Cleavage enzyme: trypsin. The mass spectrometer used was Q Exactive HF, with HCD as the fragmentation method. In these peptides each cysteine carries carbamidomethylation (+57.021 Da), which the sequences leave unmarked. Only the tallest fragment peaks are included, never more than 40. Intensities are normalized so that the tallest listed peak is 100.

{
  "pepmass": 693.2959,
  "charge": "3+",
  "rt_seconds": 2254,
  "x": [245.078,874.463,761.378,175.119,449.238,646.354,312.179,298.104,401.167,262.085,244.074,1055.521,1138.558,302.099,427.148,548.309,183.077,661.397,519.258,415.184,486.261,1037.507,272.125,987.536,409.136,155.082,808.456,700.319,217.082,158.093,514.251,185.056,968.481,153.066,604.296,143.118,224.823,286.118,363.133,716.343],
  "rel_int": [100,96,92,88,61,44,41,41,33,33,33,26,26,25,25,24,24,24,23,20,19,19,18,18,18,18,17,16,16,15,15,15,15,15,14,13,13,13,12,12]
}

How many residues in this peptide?
Number of residues: 16.

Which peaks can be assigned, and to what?
158.093 y1-NH3
175.119 y1
312.179 y2
449.238 y3
519.258 y8-H2O++
548.309 y4
661.397 y5
808.456 y6
968.481 y7
1037.507 y8-H2O
1055.521 y8

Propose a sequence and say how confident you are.
  (-17.03)-QQDEFTCMSCFLVHHR, very high, 99%

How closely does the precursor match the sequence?
Calc. m/z 693.2941, error +2.6 ppm.

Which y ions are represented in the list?
y1, y2, y3, y4, y5, y6, y7 and y8.

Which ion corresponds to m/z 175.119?
Assignment for m/z 175.119: y1, i.e. the last residue (R), charge 1+.